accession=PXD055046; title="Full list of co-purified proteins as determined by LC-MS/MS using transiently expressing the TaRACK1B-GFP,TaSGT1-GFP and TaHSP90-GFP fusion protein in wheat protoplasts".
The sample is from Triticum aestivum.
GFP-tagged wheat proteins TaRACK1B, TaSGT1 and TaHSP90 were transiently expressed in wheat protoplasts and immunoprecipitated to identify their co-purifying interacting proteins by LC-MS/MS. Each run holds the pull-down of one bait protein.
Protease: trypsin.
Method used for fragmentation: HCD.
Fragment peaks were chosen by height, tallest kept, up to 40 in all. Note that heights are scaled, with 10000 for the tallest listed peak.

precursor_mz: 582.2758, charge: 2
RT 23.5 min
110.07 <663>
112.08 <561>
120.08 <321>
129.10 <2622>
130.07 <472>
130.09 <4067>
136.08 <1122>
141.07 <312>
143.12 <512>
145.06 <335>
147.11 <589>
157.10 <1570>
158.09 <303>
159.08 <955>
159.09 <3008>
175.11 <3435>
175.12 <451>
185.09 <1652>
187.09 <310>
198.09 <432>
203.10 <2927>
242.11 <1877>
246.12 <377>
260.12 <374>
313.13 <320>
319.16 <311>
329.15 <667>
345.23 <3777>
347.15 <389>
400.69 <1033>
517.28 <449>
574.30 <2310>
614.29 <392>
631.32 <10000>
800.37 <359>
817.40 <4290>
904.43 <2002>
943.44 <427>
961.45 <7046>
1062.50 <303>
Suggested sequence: TTGSWGGGN[+0.9840]GIR [confident, 99%]
Chemical formula: C48H74N16O18; Monoisotopic mass: 1162.5367 Da; Bond coverage: 9 of 11; Protein match: Dirigent protein (ver2, O80370); Measured neutral mass: 1162.537 Da; Stretches of unproven order: G8-N9, G10-I11
Assigned peaks: 141.07 [int TG-18], 145.06 [int GS], 158.09 [y1-17], 159.08 [int TG], 159.09 [Imm-W], 175.11 [a2], 175.12 [y1], 185.09 [b2-18], 203.10 [b2], 242.11 [b3-18], 260.12 [b3], 319.16 [a4], 329.15 [b4-18], 345.23 [y3], 347.15 [b4], 400.69 [y8-17(2+)], 517.28 [y5], 574.30 [y6], 614.29 [y7-17], 631.32 [y7], 800.37 [y8-17], 817.40 [y8], 904.43 [y9], 943.44 [y10-18], 961.45 [y10], 1062.50 [y11]